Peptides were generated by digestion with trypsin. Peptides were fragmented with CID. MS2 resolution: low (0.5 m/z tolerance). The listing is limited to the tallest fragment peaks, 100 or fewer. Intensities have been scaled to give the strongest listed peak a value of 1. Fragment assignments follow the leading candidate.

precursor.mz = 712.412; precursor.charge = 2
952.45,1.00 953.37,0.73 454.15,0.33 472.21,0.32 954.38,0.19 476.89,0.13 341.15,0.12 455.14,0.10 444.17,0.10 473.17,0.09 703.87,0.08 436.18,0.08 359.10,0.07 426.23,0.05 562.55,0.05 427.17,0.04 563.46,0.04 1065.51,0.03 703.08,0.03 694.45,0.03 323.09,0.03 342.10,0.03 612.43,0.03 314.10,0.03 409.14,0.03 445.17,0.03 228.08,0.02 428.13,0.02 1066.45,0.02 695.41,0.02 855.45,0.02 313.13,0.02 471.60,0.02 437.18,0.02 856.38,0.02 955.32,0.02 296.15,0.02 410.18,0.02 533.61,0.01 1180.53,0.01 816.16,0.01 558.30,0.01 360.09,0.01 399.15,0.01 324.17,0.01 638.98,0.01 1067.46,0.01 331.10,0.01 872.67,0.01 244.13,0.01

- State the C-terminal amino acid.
  Lysine, symbol K.

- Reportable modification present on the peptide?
  No modification to report.

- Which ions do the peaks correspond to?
  244.13 (y2); 855.45 (y8); 952.45 (y9); 476.89 (y9++); 1065.51 (y10); 612.43 (y12++); 359.10 (b4); 472.21 (b5); 1180.53 (b12); 341.15 (b4-H2O); 454.15 (b5-H2O); 444.17 (a5); 360.09 (b4 isotope); 455.14 (b5-H2O isotope); 473.17 (b5 isotope); 1066.45 (y10 isotope)

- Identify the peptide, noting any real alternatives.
  LSGTIPPSLSNLPK (confidence 99%)

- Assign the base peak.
  m/z 952.45 is labelled y9, which refers to the last 9 residues (PPSLSNLPK), charge 1+.

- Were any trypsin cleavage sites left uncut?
  Count: 0.